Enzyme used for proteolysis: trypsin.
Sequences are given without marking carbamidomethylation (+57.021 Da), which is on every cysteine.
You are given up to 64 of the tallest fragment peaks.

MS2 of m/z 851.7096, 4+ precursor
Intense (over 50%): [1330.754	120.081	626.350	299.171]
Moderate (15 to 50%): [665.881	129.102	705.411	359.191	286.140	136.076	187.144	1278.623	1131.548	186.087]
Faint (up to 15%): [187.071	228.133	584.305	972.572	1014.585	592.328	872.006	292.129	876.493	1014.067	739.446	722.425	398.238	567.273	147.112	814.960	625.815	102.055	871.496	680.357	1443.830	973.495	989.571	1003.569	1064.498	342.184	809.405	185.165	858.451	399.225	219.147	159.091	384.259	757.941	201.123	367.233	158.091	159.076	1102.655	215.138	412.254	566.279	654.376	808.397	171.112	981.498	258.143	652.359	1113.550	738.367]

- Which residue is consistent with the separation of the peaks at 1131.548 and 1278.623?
  It works out to 147.075, which fits phenylalanine (F) (residue mass 147.068).

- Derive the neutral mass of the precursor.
  Evaluating 4 × (m/z − 1.00728) gives 3402.809 Da.

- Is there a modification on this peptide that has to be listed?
  No, nothing to report.

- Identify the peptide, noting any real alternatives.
  1) TLKESLGEDTGFVGEVLNAIPMLLHIPGLPDK: 99%

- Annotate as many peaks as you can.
  m/z 102.055: Imm-E
m/z 120.081: Imm-F
m/z 129.102: y1-H2O
m/z 147.112: y1
m/z 158.091: int. NA-CO
m/z 159.076: int. TG
m/z 171.112: int. LG
m/z 186.087: int. NA
m/z 187.071: int. GE
m/z 187.144: a2
m/z 201.123: int. SL
m/z 215.138: b2
m/z 228.133: int. LN
m/z 258.143: int. KE
m/z 286.140: int. VGE
m/z 299.171: int. LNA
m/z 342.184: int. IPM
m/z 359.191: y3
m/z 398.238: int. VLNA
m/z 399.225: int. GEVL
m/z 412.254: int. LNAI
m/z 566.279: b11^2
m/z 592.328: int. PMLLH
m/z 626.350: y6
m/z 654.376: b6-H2O
m/z 665.881: y12^2
m/z 705.411: int. PMLLHI
m/z 722.425: y13^2
m/z 757.941: y14^2
m/z 814.960: y15^2
m/z 858.451: b8
m/z 871.496: y16^2
m/z 876.493: y8
m/z 973.495: b9
m/z 989.571: y9
m/z 1014.067: y19^2
m/z 1102.655: y10
m/z 1113.550: b11-H2O
m/z 1131.548: b11
m/z 1278.623: b12
m/z 1330.754: y12
m/z 1443.830: y13

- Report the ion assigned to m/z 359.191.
  The signal at m/z 359.191 is annotated y3: the last 3 residues (PDK), charge 1+.

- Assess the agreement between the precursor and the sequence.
  -0.5 ppm, based on a calculated m/z of 851.7100.